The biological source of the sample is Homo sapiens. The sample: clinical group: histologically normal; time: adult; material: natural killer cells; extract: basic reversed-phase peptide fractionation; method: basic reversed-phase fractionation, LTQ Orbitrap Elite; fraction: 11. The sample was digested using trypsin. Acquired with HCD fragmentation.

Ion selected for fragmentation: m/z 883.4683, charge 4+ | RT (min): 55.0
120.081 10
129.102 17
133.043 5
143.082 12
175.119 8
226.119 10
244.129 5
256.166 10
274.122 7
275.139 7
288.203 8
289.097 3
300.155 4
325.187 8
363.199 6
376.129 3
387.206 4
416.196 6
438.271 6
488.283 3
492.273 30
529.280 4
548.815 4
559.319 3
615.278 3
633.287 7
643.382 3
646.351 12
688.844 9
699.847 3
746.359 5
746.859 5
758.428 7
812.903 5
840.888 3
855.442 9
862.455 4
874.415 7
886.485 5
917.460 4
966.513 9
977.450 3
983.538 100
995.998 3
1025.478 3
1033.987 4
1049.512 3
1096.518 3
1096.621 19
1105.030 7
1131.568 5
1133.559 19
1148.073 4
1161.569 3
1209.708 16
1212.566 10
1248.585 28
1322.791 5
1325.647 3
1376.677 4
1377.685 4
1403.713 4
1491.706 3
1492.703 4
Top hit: [Carbamyl]-VIC[Carbamidomethyl]ILSHPIKNTNDANSC[Carbamidomethyl]QIIIPQNQVNRK
Assignment confidence: 90%
Modified residues: carbamylation on the N-terminus, carbamidomethylation on C3 and carbamidomethylation on C18
Elemental formula: C149H252N48O47S2
Matched intensity: 54%
From protein: Rab GDP dissociation inhibitor beta (GDI2, P50395)
Observed mass: 3529.844 Da
Fragment matches:
120.081 10 none
129.102 17 y1-H2O
133.043 5 imm C(cam)
143.082 12 b1
175.119 8 none
226.119 10 internal-PQ
244.129 5 none
256.166 10 b2
274.122 7 internal-IC[Carbamidomethyl]
275.139 7 none
288.203 8 none
289.097 3 internal-C[Carbamidomethyl]Q
300.155 4 none
325.187 8 none
363.199 6 none
376.129 3 internal-SC[Carbamidomethyl]Q
387.206 4 internal-IC[Carbamidomethyl]I
416.196 6 b3
438.271 6 none
488.283 3 none
492.273 30 y8²⁺
529.280 4 b4
548.815 4 y9²⁺
559.319 3 none
615.278 3 none
633.287 7 none
643.382 3 none
646.351 12 none
688.844 9 none
699.847 3 none
746.359 5 none
746.859 5 none
758.428 7 y6
812.903 5 none
840.888 3 none
855.442 9 none
862.455 4 none
874.415 7 none
886.485 5 y7
917.460 4 b16²⁺
966.513 9 y8-NH3
977.450 3 none
983.538 100 y8
995.998 3 none
1025.478 3 none
1033.987 4 none
1049.512 3 none
1096.518 3 b19-NH3²⁺
1096.621 19 y9
1105.030 7 b19²⁺
1131.568 5 none
1133.559 19 none
1148.073 4 none
1161.569 3 b20²⁺
1209.708 16 y10
1212.566 10 none
1248.585 28 none
1322.791 5 y11
1325.647 3 none
1376.677 4 none
1377.685 4 none
1403.713 4 none
1491.706 3 none
1492.703 4 none